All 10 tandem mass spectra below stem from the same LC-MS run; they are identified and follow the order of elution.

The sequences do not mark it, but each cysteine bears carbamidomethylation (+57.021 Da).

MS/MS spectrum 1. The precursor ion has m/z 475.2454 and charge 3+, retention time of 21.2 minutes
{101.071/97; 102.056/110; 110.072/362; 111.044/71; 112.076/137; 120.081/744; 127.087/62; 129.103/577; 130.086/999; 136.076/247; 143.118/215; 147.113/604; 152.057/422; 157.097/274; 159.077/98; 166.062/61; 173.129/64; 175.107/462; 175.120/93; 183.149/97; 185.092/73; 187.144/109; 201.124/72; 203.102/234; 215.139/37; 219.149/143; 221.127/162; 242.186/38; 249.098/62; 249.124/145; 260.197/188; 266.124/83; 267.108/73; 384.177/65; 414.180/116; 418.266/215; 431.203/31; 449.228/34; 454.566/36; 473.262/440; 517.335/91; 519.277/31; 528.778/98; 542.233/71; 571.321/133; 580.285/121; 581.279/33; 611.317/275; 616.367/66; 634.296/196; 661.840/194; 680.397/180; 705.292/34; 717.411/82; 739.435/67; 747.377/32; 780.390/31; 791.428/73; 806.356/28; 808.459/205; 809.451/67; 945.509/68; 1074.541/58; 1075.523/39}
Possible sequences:
1. TTFEHQYVSAIK [99%]
Intensity explained: 72% | Protein's organism: Homo sapiens
Ions assigned:
y1-17: 130.086
F immonium: 120.081
y1: 147.113
y1-18: 129.103
a2: 175.107
y8^2+: 473.262
H immonium: 110.072
y10^2+: 611.317
Y immonium: 136.076
b2: 203.102
y4: 418.266
y7: 808.459
y11^2+: 661.840
y2: 260.197
y6: 680.397
int TF-28: 221.127
int TF: 249.124
int FEH: 414.180
E immonium: 102.056
y9-18^2+: 528.778
int SA: 159.077
Q immonium: 101.071
y5: 517.335
int HQ: 266.124
b2-18: 185.092
int EH: 267.108
y7-17: 791.428
y4-17^2+: 201.124
int FEHQ: 542.233
y8: 945.509
int EH-18: 249.098
y2-18: 242.186

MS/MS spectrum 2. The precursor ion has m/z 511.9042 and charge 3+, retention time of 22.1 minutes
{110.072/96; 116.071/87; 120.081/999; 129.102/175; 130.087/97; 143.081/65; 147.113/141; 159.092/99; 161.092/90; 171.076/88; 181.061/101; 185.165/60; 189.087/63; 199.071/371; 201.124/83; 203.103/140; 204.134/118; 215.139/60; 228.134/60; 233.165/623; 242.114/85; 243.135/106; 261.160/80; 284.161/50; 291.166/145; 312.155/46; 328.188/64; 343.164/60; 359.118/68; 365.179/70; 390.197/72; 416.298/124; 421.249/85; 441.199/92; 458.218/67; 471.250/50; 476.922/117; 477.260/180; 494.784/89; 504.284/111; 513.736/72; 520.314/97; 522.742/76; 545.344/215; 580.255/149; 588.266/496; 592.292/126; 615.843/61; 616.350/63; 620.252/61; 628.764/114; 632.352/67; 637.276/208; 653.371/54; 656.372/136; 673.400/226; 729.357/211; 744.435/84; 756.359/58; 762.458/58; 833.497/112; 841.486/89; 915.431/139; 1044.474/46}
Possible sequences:
1. FINN[+0.9840]EWHDSVSGK [90%]
2. FIN[+0.9840]NEWHDSVSGK [5%]
Too few site-determining ions to place the modification firmly.
Intensity explained: 48% | Protein's organism: Homo sapiens
Ions assigned, taking the likeliest candidate:
F immonium: 120.081
a2: 233.165
y7: 729.357
y11^2+: 637.276
y1-18: 129.102
y10^2+: 580.255
y3: 291.166
y1: 147.113
y8: 915.431
y6: 592.292
y2: 204.134
y11-17^2+: 628.764
W immonium: 159.092
y1-17: 130.087
H immonium: 110.072
b2: 261.160
y9^2+: 522.742
y9-18^2+: 513.736
y7^2+: 365.179
int NN[+0.9840]E: 359.118
y8^2+: 458.218
int INN[+0.9840]: 343.164
int IN: 228.134
y9: 1044.474

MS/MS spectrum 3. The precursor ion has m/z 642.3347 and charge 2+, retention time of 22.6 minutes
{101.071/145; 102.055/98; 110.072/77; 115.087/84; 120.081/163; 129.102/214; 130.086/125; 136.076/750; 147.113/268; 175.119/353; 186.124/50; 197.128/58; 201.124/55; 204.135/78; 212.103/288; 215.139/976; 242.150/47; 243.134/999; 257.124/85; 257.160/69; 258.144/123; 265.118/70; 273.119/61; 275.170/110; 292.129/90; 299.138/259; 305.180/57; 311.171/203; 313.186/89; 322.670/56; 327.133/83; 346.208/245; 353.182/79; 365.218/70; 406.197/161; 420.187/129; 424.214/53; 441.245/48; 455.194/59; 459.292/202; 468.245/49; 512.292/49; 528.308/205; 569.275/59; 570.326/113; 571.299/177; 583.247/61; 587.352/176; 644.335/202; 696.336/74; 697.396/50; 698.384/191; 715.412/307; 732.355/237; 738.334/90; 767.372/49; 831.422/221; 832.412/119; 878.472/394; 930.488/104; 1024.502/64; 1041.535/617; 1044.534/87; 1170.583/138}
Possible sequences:
1. IEYYQQLAQK [99%]
Intensity explained: 67% | Protein's organism: Homo sapiens
Ions assigned:
b2: 243.134
a2: 215.139
Y immonium: 136.076
y8: 1041.535
y7: 878.472
y6: 715.412
y1: 147.113
int YY-28: 299.138
y3: 346.208
y1-18: 129.102
y4: 459.292
y6-17: 698.384
y5: 587.352
b3: 406.197
Q immonium: 101.071
y9: 1170.583
int YQQ: 420.187
y1-17: 130.086
y2-17: 258.144
y5-17: 570.326
y2: 275.170
E immonium: 102.055
int YQ: 292.129
int QLA: 313.186
int QQ: 257.124
int YY: 327.133
y2-18: 257.160
y8-17: 1024.502
int YYQQ: 583.247
int YYQ: 455.194
int QQLA: 441.245
int QL: 242.150

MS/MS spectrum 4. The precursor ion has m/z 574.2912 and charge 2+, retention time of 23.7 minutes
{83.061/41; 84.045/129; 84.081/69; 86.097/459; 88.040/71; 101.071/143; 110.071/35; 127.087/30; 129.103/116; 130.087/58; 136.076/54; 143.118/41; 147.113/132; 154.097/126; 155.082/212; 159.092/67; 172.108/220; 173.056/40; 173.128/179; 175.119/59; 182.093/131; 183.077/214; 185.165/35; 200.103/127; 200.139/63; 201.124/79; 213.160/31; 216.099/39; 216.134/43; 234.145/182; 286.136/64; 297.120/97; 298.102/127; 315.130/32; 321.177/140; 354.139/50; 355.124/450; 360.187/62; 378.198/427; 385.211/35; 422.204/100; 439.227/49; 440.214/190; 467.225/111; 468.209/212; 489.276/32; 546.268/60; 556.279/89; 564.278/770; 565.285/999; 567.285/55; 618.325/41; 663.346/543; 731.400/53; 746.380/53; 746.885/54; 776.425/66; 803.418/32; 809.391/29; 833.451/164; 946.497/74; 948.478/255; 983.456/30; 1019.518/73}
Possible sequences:
1. QADGLVWGSSK [99%]
Intensity explained: 79% | Protein's organism: Homo sapiens
Ions assigned:
precursor-18^2+: 565.285
y5: 564.278
y6: 663.346
L/I immonium: 86.097
b4-17: 355.124
y4: 378.198
y9: 948.478
a2: 172.108
b2-17: 183.077
b5-17: 468.209
y2: 234.145
y8: 833.451
a1: 101.071
y3: 321.177
y1: 147.113
b2-18: 182.093
Q-17 immonium: 84.045
b3-17: 298.102
b2: 200.103
y1-18: 129.103
b5-18: 467.225
b3-18: 297.120
y10: 1019.518
D immonium: 88.040
K-17 immonium: 84.081
W immonium: 159.092
y7: 776.425
y4-18: 360.187
y5-18: 546.268
y1-17: 130.087
b4-18: 354.139
y2-18: 216.134
int DG: 173.056
int LV-28: 185.165
b3: 315.130
int LV: 213.160
b10-18: 983.456
b8-18: 809.391

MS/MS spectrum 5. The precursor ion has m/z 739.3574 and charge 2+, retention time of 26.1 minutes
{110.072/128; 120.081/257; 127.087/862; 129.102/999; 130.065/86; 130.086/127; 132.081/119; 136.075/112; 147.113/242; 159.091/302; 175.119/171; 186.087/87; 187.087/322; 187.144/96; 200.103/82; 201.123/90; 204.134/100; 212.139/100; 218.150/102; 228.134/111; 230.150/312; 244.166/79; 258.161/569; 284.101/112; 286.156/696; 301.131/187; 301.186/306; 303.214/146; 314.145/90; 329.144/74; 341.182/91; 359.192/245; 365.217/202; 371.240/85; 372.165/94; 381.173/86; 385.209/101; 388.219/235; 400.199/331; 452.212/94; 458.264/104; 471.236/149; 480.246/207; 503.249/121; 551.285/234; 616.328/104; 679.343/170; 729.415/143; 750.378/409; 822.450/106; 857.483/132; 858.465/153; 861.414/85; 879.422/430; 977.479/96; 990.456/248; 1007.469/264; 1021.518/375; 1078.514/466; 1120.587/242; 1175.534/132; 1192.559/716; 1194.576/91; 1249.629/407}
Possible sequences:
1. VWNAQEAQADFAK [99%]
Intensity explained: 55% | Protein's organism: Homo sapiens
Ions assigned:
y1-18: 129.102
y11: 1192.559
b2: 286.156
a2: 258.161
y10: 1078.514
y8: 879.422
y7: 750.378
b3: 400.199
W immonium: 159.091
F immonium: 120.081
y9-17: 990.456
y1: 147.113
y5: 551.285
y4: 480.246
y3: 365.217
int WN: 301.131
y6: 679.343
b4: 471.236
y11-17: 1175.534
y1-17: 130.086
y2: 218.150
int WNA: 372.165
int NAQ: 314.145
y2-17: 201.123
int NA: 186.087
y8-18: 861.414
int AQ: 200.103
int AQE: 329.144

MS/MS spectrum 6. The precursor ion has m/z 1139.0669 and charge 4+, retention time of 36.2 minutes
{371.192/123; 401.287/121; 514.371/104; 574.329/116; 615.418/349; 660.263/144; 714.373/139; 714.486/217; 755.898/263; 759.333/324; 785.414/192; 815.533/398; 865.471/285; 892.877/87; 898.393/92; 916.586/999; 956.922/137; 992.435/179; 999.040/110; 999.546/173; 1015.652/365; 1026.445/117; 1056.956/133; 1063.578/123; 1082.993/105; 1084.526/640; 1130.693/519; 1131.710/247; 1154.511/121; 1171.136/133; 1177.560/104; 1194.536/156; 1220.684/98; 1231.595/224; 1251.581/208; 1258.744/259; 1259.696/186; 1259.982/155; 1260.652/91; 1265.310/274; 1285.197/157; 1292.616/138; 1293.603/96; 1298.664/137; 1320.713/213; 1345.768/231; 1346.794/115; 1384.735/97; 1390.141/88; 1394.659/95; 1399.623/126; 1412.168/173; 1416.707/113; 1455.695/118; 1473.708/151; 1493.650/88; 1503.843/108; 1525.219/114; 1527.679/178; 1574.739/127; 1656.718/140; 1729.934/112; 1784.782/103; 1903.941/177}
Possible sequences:
1. LEQCEVPEREEQEQQAEVSKPTPTPEGTSQDVTTVTLLLR at M+1 [90%]
Intensity explained: 59% | Protein's organism: Homo sapiens
Ions assigned:
y8: 916.586
y10: 1130.693
y7: 815.533
y9: 1015.652
y5: 615.418
b6: 759.333
y16^2+: 865.471
y34^3+: 1265.310
y11: 1258.744
y12: 1345.768
y6: 714.486
y25^2+: 1320.713
b16^2+: 992.435
b12: 1527.679
b24^2+: 1412.168
y24^2+: 1285.197
b5: 660.263
b13: 1656.718
b15^2+: 956.922
b17^2+: 1056.956
y22^2+: 1171.136
b11: 1399.623
b3: 371.192
y20^2+: 1063.578
y3: 401.287
b26^2+: 1525.219
y16: 1729.934
y14: 1503.843
y4: 514.371
b14: 1784.782
y23^2+: 1220.684
y26^2+: 1384.735

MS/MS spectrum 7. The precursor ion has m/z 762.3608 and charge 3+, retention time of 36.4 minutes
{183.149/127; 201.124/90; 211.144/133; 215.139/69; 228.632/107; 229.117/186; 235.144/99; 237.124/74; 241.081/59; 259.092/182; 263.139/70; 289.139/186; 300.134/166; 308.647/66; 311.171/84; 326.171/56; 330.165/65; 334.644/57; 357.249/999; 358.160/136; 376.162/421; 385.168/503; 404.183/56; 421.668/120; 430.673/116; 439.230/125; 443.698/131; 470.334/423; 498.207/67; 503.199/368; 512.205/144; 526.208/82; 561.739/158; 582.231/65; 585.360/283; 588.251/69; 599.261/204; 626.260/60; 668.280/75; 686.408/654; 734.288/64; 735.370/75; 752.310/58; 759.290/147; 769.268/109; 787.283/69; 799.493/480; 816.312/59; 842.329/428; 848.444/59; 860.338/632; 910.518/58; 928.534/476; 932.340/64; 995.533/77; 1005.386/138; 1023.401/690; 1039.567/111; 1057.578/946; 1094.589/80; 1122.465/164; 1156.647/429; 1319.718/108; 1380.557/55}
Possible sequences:
1. [+42.0106]-M[+15.9949]VQQCCTYVEEITDLPIK [90%]
Intensity explained: 41% | Protein's organism: Homo sapiens
Ions assigned:
y3: 357.249
y9: 1057.578
y6: 686.408
y7: 799.493
y8: 928.534
y10: 1156.647
y4: 470.334
y5: 585.360
int VEE: 358.160
y9-18: 1039.567
y11: 1319.718
int ITD: 330.165
y8-18: 910.518
int DLP: 326.171

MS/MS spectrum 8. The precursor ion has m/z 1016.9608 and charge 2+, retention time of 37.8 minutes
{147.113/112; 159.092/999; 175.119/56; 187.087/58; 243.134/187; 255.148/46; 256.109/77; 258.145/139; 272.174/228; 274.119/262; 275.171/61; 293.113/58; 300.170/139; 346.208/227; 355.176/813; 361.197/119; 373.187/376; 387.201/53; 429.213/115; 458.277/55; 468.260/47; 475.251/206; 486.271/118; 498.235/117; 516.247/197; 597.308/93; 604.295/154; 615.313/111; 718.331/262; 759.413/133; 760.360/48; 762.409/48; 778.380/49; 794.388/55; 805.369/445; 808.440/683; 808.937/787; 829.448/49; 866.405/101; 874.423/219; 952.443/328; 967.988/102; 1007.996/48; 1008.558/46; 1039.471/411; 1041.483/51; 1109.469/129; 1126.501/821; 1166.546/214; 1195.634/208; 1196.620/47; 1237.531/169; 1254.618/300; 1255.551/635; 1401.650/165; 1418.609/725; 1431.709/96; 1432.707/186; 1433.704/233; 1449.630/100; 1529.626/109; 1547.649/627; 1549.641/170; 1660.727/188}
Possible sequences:
1. VSWLEYESSFSNEEAQK [99%]
Intensity explained: 69% | Protein's organism: Homo sapiens
Ions assigned:
W immonium: 159.092
y10: 1126.501
b3-18: 355.176
y12: 1418.609
y11: 1255.551
y13: 1547.649
y7: 805.369
y9: 1039.471
b3: 373.187
y8: 952.443
int SW: 274.119
y6: 718.331
int WL-28: 272.174
y3: 346.208
y4: 475.251
int SWLE: 516.247
y14: 1660.727
int LE: 243.134
y11-18: 1237.531
y5: 604.295
y2-17: 258.145
int WL: 300.170
y10-17: 1109.469
b4: 486.271
int WLE: 429.213
y1: 147.113
b5: 615.313
y13-18: 1529.626
b5-18: 597.308
int SW-18: 256.109
y2: 275.171
int EY: 293.113
a4: 458.277
int SWL: 387.201
b6: 778.380
b6-18: 760.360
b4-18: 468.260

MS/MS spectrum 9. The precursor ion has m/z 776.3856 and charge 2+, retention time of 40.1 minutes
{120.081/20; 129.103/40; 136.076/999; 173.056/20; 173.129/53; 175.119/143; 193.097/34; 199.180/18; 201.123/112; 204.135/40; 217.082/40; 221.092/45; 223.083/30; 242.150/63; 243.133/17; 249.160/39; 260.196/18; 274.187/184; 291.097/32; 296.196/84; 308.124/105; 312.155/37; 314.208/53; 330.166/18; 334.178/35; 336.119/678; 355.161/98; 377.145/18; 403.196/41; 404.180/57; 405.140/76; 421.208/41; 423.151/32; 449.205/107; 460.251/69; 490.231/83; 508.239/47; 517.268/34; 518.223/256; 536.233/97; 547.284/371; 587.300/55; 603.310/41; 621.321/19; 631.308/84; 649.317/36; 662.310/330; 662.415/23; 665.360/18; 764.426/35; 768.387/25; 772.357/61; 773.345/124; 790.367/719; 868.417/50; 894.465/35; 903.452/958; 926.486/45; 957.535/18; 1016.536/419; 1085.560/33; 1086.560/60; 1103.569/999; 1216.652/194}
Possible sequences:
1. DGYLSLLQDSGEVR [99%]
Intensity explained: 86% | Protein's organism: Homo sapiens
Ions assigned:
Y immonium: 136.076
y10: 1103.569
y8: 903.452
y7: 790.367
b3: 336.119
y9: 1016.536
y5: 547.284
y6: 662.310
b5-18: 518.223
y11: 1216.652
y2: 274.187
y1: 175.119
y7-17: 773.345
int LS: 201.123
b4: 449.205
a3: 308.124
b5: 536.233
b6-18: 631.308
int LSL-18: 296.196
y4: 460.251
int LQ: 242.150
y7-18: 772.357
int LS-28: 173.129
int LSL: 314.208
a5: 508.239
int GY: 221.092
a4: 421.208
b6: 649.317
int GYL: 334.178
int GY-28: 193.097
y10-18: 1085.560
b2: 173.056
a6: 621.321

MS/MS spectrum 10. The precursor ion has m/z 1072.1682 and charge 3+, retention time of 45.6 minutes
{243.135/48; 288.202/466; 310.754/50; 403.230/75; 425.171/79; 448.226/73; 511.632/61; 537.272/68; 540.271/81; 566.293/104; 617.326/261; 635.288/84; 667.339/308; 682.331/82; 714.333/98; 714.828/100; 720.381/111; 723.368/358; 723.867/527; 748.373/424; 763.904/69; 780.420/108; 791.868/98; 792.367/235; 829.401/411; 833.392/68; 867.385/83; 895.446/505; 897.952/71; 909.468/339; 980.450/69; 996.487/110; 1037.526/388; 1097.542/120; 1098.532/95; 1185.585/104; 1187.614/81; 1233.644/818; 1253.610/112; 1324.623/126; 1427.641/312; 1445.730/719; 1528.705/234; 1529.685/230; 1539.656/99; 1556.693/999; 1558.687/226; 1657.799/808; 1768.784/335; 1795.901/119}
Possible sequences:
1. RSYNNIFTTSNEEPDPDPVQELTYDLR at M+1 [90%]
Intensity explained: 82% | Protein's organism: Homo sapiens
Ions assigned:
b13: 1556.693
y10: 1233.644
y14: 1657.799
y12: 1445.730
y12^2+ iso1: 723.867
b7: 895.446
y2: 288.202
b6: 748.373
y14^2+: 829.401
y8: 1037.526
y12^2+: 723.368
y7: 909.468
b15: 1768.784
b12: 1427.641
y5: 667.339
y10^2+: 617.326
a13: 1528.705
b23^2+: 1324.623
b9: 1097.542
a6: 720.381
b8: 996.487
y6: 780.420
y4: 566.293
b13-17: 1539.656
b12^2+: 714.333
b5: 635.288
b9-18^2+: 540.271
y3: 403.230
b7^2+: 448.226
int EL: 243.135

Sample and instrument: Species of origin: Homo sapiens. Sample details: run type: fraction series; strain: Hep3B; material: cells; health: hepatocellular carcinoma; method: Q Exactive, data-dependent LC-MS/MS; fraction: fraction 3. Peptide fragmentation: HCD.